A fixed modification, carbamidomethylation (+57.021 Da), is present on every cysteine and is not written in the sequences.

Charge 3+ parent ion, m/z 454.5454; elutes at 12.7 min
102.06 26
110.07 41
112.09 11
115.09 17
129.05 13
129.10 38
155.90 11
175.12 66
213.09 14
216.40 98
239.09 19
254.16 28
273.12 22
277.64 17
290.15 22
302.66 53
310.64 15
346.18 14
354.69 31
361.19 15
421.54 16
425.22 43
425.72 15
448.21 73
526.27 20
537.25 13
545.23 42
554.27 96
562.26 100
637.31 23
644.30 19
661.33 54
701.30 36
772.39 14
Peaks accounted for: 175.12 -> y1, 290.15 -> y2, 361.19 -> y3, 448.21 -> y4, 562.26 -> y5, 661.33 -> y6, 254.16 -> b2, 425.22 -> b4, 554.27 -> b5, 277.64 -> b5^2+, 701.30 -> b6, 273.12 -> y2-NH3, 545.23 -> y5-NH3, 644.30 -> y6-NH3, 537.25 -> b5-NH3, 637.31 -> b6-CH4SO, 526.27 -> a5, 102.06 -> imm. E, 112.09 -> imm. R-NH3
Putative peptide: RPGNEM[Oxidation]VNSADR
Certainty: almost certain
Modified residues: oxidation on M6 | Precursor error: -0.7 ppm | Intensity explained: 64% | Bonds covered: 9 of 11 | Neutral mass: 1360.614 Da | Order not fixed by the main ion series: R1-P2, G3-N4

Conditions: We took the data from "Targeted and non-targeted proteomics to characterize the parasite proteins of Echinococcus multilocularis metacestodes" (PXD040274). Taxon: Echinococcus multilocularis. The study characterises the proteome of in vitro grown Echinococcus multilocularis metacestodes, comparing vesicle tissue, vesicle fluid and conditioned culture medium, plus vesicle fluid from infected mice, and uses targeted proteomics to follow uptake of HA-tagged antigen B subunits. Sample conditions: material: metacestode vesicle tissue; method: nanoLC C18, Q Exactive, data-dependent label-free. Proteolytic enzyme: trypsin. Peptide fragmentation: HCD.